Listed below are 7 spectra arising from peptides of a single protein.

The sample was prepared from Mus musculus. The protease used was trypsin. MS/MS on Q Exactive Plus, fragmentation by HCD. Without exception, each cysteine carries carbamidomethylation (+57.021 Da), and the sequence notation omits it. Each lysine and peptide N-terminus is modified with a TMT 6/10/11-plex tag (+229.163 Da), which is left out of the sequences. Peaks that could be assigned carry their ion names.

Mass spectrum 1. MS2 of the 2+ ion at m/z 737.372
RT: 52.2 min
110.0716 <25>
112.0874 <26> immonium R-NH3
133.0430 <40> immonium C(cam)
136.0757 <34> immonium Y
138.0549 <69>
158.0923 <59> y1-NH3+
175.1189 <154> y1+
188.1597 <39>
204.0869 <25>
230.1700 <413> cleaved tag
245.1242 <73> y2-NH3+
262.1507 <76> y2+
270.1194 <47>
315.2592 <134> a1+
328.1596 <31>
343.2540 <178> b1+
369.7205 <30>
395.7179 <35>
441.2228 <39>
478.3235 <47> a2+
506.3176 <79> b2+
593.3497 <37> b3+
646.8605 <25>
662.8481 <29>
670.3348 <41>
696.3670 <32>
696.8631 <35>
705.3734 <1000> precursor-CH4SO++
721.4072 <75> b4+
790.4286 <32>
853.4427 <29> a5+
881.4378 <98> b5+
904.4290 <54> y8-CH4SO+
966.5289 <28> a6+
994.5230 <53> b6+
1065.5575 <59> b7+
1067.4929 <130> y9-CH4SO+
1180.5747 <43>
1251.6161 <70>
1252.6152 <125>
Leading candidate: LYSQCLAM(+15.99)SR 99%

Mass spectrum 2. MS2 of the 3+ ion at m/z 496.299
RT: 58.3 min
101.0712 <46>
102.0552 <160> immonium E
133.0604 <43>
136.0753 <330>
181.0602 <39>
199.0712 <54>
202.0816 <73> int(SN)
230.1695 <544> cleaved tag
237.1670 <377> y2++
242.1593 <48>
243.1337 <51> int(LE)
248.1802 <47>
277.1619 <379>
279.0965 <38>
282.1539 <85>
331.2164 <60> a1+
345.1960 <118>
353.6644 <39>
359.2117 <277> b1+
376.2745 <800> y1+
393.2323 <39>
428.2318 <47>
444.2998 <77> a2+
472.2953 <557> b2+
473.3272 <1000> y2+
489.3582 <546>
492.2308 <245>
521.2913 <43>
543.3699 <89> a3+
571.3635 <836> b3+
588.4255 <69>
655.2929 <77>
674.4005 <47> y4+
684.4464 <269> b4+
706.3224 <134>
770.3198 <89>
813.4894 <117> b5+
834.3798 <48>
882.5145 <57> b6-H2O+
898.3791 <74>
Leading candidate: ELVLESNPK 99%

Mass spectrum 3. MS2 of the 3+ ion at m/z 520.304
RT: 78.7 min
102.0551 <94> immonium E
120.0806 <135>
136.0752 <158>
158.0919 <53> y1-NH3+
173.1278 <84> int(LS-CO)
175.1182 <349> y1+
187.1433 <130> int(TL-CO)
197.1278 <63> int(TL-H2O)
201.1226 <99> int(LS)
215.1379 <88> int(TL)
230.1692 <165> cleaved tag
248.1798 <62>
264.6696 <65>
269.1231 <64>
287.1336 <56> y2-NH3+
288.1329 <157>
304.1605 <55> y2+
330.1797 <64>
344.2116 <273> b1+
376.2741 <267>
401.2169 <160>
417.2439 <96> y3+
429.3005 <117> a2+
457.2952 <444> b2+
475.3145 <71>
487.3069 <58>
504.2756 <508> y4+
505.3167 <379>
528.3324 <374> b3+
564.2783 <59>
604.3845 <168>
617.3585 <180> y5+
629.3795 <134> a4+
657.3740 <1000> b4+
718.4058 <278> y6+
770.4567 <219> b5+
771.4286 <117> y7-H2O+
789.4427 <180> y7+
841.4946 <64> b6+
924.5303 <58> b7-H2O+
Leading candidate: NIAELATLSLER 99%

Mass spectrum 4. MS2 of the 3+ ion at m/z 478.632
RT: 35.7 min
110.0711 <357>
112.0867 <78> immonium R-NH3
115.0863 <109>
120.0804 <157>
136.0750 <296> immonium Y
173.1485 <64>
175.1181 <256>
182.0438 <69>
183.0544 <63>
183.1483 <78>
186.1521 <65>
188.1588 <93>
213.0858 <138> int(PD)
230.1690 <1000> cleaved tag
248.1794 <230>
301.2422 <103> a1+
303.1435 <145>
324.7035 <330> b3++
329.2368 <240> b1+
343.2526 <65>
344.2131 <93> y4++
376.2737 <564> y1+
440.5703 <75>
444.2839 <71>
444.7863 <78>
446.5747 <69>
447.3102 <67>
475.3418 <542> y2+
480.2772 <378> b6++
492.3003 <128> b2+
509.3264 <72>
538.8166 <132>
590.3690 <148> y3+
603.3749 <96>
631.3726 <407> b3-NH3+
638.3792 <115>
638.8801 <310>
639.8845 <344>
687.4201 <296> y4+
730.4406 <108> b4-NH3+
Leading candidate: VYRVPDVK 99%

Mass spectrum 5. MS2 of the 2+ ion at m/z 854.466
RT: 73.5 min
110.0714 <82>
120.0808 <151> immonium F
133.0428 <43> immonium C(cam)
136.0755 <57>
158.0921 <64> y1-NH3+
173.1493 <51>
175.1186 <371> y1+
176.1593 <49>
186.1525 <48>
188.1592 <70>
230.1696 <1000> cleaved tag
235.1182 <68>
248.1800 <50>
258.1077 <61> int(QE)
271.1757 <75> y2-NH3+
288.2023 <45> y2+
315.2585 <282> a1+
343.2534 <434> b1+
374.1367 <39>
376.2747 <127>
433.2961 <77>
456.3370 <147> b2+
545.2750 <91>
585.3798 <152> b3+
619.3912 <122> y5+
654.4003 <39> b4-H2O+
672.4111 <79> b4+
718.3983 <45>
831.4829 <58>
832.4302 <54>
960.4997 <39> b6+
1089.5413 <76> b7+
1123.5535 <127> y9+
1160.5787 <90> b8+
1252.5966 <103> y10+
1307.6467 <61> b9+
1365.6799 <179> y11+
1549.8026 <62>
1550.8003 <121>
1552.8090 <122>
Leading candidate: IIESCQEAFILR 99%

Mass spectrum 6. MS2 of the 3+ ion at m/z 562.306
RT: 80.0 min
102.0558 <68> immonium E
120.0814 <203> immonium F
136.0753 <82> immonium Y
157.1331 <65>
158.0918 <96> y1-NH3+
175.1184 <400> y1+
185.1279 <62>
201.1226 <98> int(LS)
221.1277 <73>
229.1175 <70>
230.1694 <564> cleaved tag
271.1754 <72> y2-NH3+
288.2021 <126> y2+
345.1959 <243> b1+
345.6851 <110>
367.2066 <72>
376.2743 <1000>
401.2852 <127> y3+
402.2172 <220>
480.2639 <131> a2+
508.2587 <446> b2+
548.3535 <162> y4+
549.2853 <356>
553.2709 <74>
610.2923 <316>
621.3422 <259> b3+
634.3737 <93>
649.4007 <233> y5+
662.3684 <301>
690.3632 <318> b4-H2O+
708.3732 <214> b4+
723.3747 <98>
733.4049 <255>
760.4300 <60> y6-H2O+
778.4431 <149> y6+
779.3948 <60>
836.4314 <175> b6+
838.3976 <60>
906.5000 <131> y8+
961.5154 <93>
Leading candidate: DYLSAGAETFLLR 99%

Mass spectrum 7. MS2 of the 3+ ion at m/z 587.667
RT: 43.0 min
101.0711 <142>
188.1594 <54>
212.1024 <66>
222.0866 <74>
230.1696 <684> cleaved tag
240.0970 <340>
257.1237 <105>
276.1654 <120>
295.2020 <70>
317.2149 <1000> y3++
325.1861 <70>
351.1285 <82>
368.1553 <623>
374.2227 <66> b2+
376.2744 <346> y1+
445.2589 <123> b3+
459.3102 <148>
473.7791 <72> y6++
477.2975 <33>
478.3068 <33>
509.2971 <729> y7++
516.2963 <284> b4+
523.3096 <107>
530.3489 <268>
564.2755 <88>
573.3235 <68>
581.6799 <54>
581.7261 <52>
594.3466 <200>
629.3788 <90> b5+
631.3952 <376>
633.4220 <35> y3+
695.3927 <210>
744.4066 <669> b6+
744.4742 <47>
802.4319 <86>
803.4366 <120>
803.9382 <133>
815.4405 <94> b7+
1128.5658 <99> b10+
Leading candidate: GSAALDAPTDTRK 99%

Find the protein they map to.
DNA repair endonuclease XPF (Ercc4, Q9QZD4).

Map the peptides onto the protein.
IIESCQEAFILR (139-150), VYRVPDVK (343-350), ELVLESNPK (372-380), DYLSAGAETFLLR (422-434), GSAALDAPTDTRK (660-672), LYSQCLAMSR (742-751), NIAELATLSLER (873-884).

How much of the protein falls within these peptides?
covered=77; length=917 residues; coverage=8%